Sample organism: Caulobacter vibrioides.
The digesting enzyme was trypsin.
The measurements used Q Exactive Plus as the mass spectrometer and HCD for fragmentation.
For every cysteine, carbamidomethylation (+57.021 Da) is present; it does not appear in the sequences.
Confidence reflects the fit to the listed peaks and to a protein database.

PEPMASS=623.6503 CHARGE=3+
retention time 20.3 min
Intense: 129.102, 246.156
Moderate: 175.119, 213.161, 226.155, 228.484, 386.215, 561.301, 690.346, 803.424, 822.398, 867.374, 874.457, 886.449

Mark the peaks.
175.119 is y1, 246.156 is y2, 561.301 is y5, 690.346 is y6, 803.424 is y7, 874.457 is y8, 822.398 is y15++, 886.449 is y16++, 226.155 is b2, 867.374 is b8

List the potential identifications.
PKADEPNDKAIESLDAR 0.99

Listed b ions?
b2 and b8.

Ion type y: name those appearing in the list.
y1, y2, y5, y6, y7, y8, y15 and y16.

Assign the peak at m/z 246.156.
At m/z 246.156 the ion is y2, which denotes the last 2 residues (AR), charge 1+.